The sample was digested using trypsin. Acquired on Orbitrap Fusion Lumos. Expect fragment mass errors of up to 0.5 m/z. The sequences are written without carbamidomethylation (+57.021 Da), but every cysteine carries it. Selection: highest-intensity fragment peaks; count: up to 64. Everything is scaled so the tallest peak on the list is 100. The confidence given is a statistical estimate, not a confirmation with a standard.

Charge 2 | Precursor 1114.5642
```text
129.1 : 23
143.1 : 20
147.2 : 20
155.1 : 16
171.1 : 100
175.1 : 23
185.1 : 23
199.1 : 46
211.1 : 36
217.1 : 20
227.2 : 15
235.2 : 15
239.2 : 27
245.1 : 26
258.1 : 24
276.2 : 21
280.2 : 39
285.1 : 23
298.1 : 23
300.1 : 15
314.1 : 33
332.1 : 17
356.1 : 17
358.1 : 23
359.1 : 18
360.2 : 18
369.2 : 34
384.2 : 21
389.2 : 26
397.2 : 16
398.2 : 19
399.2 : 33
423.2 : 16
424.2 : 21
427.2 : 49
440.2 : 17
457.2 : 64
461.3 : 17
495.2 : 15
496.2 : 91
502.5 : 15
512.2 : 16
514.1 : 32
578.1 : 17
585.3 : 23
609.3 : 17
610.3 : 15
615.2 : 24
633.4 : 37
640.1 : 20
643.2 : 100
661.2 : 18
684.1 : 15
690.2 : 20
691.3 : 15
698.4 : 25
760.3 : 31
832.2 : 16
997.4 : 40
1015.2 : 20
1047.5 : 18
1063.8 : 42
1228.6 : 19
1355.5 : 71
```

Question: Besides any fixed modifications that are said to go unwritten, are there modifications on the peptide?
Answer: Yes, it carries cyclisation to pyroglutamate on the N-terminus.

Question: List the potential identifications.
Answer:
1. [Gln->pyro-Glu]-QAPFSFVLPFNPSDIQPNAR (99%)

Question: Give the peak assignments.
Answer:
b(6)-H2O: 643.2
b(5)-H2O: 496.2
y(12): 1355.5
y(4): 457.2
b(4): 427.2
y(9): 997.4
b(3): 280.2
a(4): 399.2
b(5): 514.1
b(7): 760.3
y(6): 698.4
y(5): 585.3
y(1): 175.1
b(6): 661.2
y(4)-NH3: 440.2
a(2): 155.1

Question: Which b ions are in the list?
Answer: b3, b4, b5, b6 and b7.

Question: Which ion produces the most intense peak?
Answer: The identity of the m/z 643.2 peak is b(6)-H2O: the first 6 residues (QAPFSF), charge 1+ after loss of water.

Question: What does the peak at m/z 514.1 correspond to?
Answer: The peak at m/z 514.1 is assigned to b(5), which represents the first 5 residues (QAPFS), charge 1+.